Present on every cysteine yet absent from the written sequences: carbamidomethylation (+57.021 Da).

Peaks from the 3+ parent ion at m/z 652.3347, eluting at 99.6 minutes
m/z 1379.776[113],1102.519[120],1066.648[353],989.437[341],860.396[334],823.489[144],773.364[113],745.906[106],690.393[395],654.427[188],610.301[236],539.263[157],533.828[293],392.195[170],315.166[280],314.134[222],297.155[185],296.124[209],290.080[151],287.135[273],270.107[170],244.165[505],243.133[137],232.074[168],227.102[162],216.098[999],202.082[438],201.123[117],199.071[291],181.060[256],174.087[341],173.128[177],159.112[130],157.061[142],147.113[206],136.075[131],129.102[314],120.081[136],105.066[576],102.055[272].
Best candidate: SQACEPSEPEIEIKLPK
Confidence in the match: good
Next best: none found
Molecular formula: C84H139N21O30S | Calculated monoisotopic mass: 1953.9717 Da | Mass error: +5.4 ppm | Explained intensity: 47% | Cleavages seen: 6 of 16 | Precursor neutral mass: 1953.982 Da | Order not shown by the fragments: S1-Q2, C4-E5, P6-E8, P9-L15
Ions assigned: 216.098 -> b2, 244.165 -> y2, 690.393 -> y12^2, 1066.648 -> y9, 129.102 -> y1-H2O, 533.828 -> y9^2, 199.071 -> b2-NH3, 287.135 -> b3, 102.055 -> E immonium, 314.134 -> int EPS, 296.124 -> int EPS-H2O, 147.113 -> y1, 270.107 -> b3-NH3, 1379.776 -> y12, 745.906 -> y13-H2O^2

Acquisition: Sample from Homo sapiens. The sample: strain: primary erythroid progenitor (CFU-E) cells; material: whole cell lysate; clinical group: healthy donor; treatment: unstimulated, growth factor deprived; method: label-free LC-MS/MS, Q Exactive. The digest was prepared with trypsin. Fragmentation was carried out by HCD.